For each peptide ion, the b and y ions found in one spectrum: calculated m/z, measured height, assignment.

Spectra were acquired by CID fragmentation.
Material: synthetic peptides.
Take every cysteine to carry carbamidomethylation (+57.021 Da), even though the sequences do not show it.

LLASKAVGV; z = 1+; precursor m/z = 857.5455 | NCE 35
385.245 4 b4
473.308 3 y5
513.340 12 b5
560.340 5 y6
584.377 30 b6
631.377 6 y7
683.445 100 b7
740.466 23 b8

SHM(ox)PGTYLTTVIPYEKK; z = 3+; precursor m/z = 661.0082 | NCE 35
225.098 16 b2
275.208 7 y2
284.160 2 y4²⁺
332.687 4 y5²⁺
372.134 16 b3
389.229 4 y6²⁺
395.663 2 b7²⁺
404.250 3 y3
438.763 4 y7²⁺
452.205 9 b8²⁺
469.186 2 b4
489.287 8 y8²⁺
502.729 3 b9²⁺
526.208 7 b5
539.811 14 y9²⁺
553.253 7 b10²⁺
567.314 6 y4
596.353 6 y10²⁺
602.787 10 b11²⁺
627.255 8 b6
664.366 8 y5
677.884 2 y11²⁺
728.408 3 y12²⁺
756.919 3 y13²⁺
777.451 44 y6
789.387 1 b14²⁺
790.319 10 b7
805.445 100 y14²⁺
853.908 5 b15²⁺
876.519 19 y7
878.963 99 y15²⁺
903.403 12 b8
917.956 2 b16²⁺
947.493 2 y16²⁺
977.567 16 y8
1004.451 5 b9
1078.614 12 y9
1105.498 2 b10
1191.698 3 y10
1204.567 5 b11
1317.651 5 b12

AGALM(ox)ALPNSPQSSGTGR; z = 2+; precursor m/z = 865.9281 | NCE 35
390.210 2 y4
460.222 2 b5
477.242 1 y5
531.260 6 b6
564.274 3 y6
644.344 31 b7
709.838 2 y14²⁺
789.385 8 y8
855.439 2 b9
876.417 4 y9
942.471 3 b10
990.460 2 y10
1087.513 100 y11
1167.583 1 b12
1200.597 8 y12
1254.615 1 b13
1271.634 6 y13
1341.647 2 b14
1418.669 1 y14

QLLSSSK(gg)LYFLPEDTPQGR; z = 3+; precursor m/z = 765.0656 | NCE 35
242.150 1 b2
337.167 2 y6²⁺
355.234 3 b3
401.688 1 y7²⁺
442.266 3 b4
450.215 48 y8²⁺
457.252 10 y4
486.280 1 b8²⁺
506.757 10 y9²⁺
529.298 2 b5
558.299 11 y5
567.811 2 b9²⁺
580.291 5 y10²⁺
616.330 4 b6
641.346 7 b10²⁺
661.822 4 y11²⁺
673.326 10 y6
697.888 17 b11²⁺
718.364 4 y12²⁺
746.414 5 b12²⁺
802.369 8 y7
839.433 2 y13²⁺
858.468 2 b7
868.449 7 b14²⁺
882.949 4 y14²⁺
899.422 100 y8
918.973 3 b15²⁺
926.465 6 y15²⁺
967.499 2 b16²⁺
969.981 9 y16²⁺
971.552 4 b8
1012.506 8 y9
1026.523 19 y17²⁺
1031.528 3 b17²⁺
1060.039 1 b18²⁺
1083.066 2 y18²⁺
1134.615 2 b9
1159.574 4 y10
1281.684 3 b10
1394.768 6 b11

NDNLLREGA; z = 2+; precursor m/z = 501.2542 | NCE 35
147.076 1 y2
230.077 22 b2
276.119 8 y3
344.120 14 b3
363.698 1 b6²⁺
386.719 2 y7²⁺
428.220 4 b7²⁺
432.220 66 y4
444.233 6 y8²⁺
457.204 100 b4
545.304 74 y5
570.288 24 b5
658.388 21 y6
726.389 27 b6
772.431 31 y7
855.432 12 b7
887.458 2 y8
912.453 1 b8

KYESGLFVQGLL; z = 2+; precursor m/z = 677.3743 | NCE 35
245.186 10 y2
292.166 3 b2
302.207 11 y3
339.676 1 b6²⁺
413.211 8 b7²⁺
421.208 17 b3
430.266 42 y4
462.745 3 b8²⁺
508.240 8 b4
526.774 8 b9²⁺
529.334 27 y5
555.285 26 b10²⁺
565.262 6 b5
611.827 100 b11²⁺
789.487 3 y7
825.414 39 b7
846.508 7 y8
924.483 76 b8
933.540 19 y9
1052.541 57 b9
1062.583 4 y10
1109.563 32 b10
1222.647 6 b11
1225.646 3 y11

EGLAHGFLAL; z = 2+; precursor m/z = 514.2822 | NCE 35
187.071 1 b2
203.139 33 y2
300.155 2 b3
316.223 15 y3
356.674 2 b7²⁺
371.193 1 b4
413.216 8 b8²⁺
421.250 3 y8²⁺
448.735 100 b9²⁺
463.292 4 y4
508.251 3 b5
657.372 5 y6
712.341 21 b7
728.409 6 y7
825.425 49 b8
841.493 1 y8
896.462 54 b9
898.515 1 y9

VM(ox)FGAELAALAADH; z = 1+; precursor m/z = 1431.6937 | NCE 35
413.178 8 y4
526.262 17 y5
597.299 33 y6
651.281 7 b6
668.336 26 y7
764.365 4 b7
781.420 21 y8
835.402 11 b8
906.439 79 b9
910.463 9 y9
981.500 11 y10
1019.523 100 b10
1038.521 22 y11
1090.560 58 b11
1161.597 45 b12
1185.590 51 y12
1276.624 25 b13
1332.625 25 y13

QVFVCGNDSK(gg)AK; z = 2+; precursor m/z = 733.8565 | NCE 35
218.150 3 y2
228.134 5 b2
375.203 18 b3
388.698 2 y6²⁺
460.288 5 y3
474.271 17 b4
497.225 23 y8²⁺
546.759 22 y9²⁺
547.320 40 y4
620.293 63 y10²⁺
625.285 2 b10²⁺
634.302 7 b5
660.804 4 b11²⁺
662.347 12 y5
669.827 8 y11²⁺
691.323 4 b6
776.390 13 y6
805.366 2 b7
833.411 66 y7
920.393 8 b8
993.442 100 y8
1007.425 1 b9
1092.510 30 y9
1239.579 35 y10
1249.563 4 b10
1320.600 4 b11

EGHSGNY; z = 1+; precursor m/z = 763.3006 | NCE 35
324.130 26 b3
411.162 26 b4
440.178 15 y4
468.184 13 b5
577.237 100 y5
582.227 82 b6
634.258 30 y6

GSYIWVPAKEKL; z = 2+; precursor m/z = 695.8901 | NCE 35
260.197 4 y2
308.124 27 b3
343.216 1 y6²⁺
389.239 3 y3
421.208 16 b4
485.790 2 y8²⁺
517.334 8 y4
542.332 11 y9²⁺
566.295 4 b10²⁺
588.372 4 y5
607.287 30 b5
623.863 6 y10²⁺
630.343 15 b11²⁺
667.379 22 y11²⁺
685.424 100 y6
706.356 26 b6
784.493 44 y7
803.409 2 b7
874.446 2 b8
970.572 70 y8
1002.541 2 b9
1083.656 7 y9
1131.583 13 b10

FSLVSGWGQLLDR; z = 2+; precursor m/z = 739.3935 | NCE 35
235.108 1 b2
290.146 14 y2
348.192 8 b3
351.201 2 y6²⁺
403.230 13 y3
447.260 14 b4
472.751 1 y8²⁺
516.314 27 y4
534.292 7 b5
565.801 7 y10²⁺
591.314 7 b6
622.343 15 y11²⁺
644.373 12 y5
665.859 5 y12²⁺
701.394 65 y6
777.393 14 b7
834.414 4 b8
887.473 26 y7
944.495 60 y8
962.473 7 b9
1031.527 100 y9
1075.557 9 b10
1130.595 18 y10
1188.641 14 b11
1243.679 2 y11
1303.668 5 b12
1330.711 5 y12

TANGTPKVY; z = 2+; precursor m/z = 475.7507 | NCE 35
173.092 30 b2
182.081 46 y1
281.150 12 y2
287.135 5 b3
335.680 1 b7²⁺
344.156 6 b4
385.214 13 b8²⁺
389.708 30 y7²⁺
409.245 7 y3
425.227 3 y8²⁺
445.204 23 b5
506.297 75 y4
607.345 13 y5
664.366 33 y6
670.352 10 b7
769.420 71 b8
778.409 100 y7
849.446 2 y8

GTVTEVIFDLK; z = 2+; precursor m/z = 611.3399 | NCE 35
258.145 2 b3
260.197 11 y2
359.193 15 b4
375.224 47 y3
432.247 1 y7²⁺
482.771 6 y8²⁺
488.235 24 b5
522.292 97 y4
532.305 29 y9²⁺
582.829 100 y10²⁺
587.304 33 b6
635.376 59 y5
700.388 50 b7
734.445 67 y6
847.456 34 b8
863.487 43 y7
962.483 14 b9
964.535 68 y8
1063.603 12 y9
1075.567 20 b10